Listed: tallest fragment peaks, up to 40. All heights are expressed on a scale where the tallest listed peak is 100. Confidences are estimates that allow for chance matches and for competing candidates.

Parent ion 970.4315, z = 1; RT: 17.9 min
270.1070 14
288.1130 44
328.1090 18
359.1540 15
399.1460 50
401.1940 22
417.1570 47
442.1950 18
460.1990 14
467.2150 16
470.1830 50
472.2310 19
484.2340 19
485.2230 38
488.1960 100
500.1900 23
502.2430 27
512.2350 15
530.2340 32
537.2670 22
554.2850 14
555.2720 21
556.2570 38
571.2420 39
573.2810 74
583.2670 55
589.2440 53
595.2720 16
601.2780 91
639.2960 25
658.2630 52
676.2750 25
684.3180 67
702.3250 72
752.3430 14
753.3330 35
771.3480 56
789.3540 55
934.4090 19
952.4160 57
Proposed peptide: AESEALTSY [99%]
Modifications: none
Formula: C41H63N9O18
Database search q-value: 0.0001
Protein match: Voltage-gated chloride channel TMC4 (TMC4, Q7Z404)
Peak identities: y5 at 554.2850 | b3 at 288.1130 | b4 at 417.1570 | b5 at 488.1960 | b6 at 601.2780 | b7 at 702.3250 | b8 at 789.3540 | y7-H2O at 752.3430 | b4-H2O at 399.1460 | b5-H2O at 470.1830 | b6-H2O at 583.2670 | b7-H2O at 684.3180 | b8-H2O at 771.3480 | a5 at 460.1990 | a6 at 573.2810 | parent-H2O at 952.4160 | int SEAL at 401.1940

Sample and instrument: Sample: Homo sapiens. Recorded for this sample: material: pleural effusion cells; clinical group: epithelioid malignant pleural mesothelioma; extract: HLA class I peptides (W6/32 immunoprecipitation). Protease treatment was omitted before the peptides were measured. Instrument | Bruker Daltonics timsTOF series.